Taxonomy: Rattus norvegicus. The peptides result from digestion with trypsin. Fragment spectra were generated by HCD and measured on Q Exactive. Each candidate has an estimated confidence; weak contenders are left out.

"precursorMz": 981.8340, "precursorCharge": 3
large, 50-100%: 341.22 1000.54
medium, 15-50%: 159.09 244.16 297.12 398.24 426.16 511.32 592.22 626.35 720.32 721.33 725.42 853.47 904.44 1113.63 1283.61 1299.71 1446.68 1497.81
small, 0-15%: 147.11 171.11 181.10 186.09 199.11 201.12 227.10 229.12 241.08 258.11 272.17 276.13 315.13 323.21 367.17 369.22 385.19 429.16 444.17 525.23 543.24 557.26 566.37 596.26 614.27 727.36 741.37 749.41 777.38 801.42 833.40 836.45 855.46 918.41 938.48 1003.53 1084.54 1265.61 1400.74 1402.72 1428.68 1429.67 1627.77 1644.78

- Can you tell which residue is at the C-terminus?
  Lysine, symbol K.

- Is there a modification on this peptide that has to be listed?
  No modification to report.

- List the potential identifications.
  EGQEVALKPDSEYPTWLFQVDLGPPK
Estimated confidence: firm, 99%
Close rivals: nothing close

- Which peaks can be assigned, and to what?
  y1 147.11
y2 244.16
y3 341.22
y3(2+) 171.11
y4 398.24
y5 511.32
y6 626.35
y7 725.42
y8 853.47
y9 1000.54
y10 1113.63
y11 1299.71
y12 1400.74
y13 1497.81
y13(2+) 749.41
b3 315.13
b4 444.17
b5 543.24
b6 614.27
b7 727.36
b8 855.46
b12 1283.61
b13 1446.68
b15 1644.78
y3-18 323.21
y8-17 836.45
b3-18 297.12
b4-18 426.16
b5-18 525.23
b6-18 596.26
b12-18 1265.61
internal-PT-18 181.10
internal-GQ 186.09
internal-PT 199.11
internal-EV-28 201.12
internal-EV 229.12
internal-QE 258.11
internal-FQ 276.13
internal-PTW-18 367.17
internal-PTW 385.19
internal-PDSE 429.16
internal-PDSEY 592.22
immonium W 159.09

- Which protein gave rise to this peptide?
  Large ribosomal subunit protein mL54 (Mrpl54, A6K8A2), residues 77 to 102.

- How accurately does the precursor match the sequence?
  Taking 981.8307 as the calculated m/z, the error equals +3.4 ppm.

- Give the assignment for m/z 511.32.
  The signal at m/z 511.32 is annotated y5: the last 5 residues (LGPPK), charge 1+.

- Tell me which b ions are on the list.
  b3, b4, b5, b6, b7, b8, b12, b13 and b15.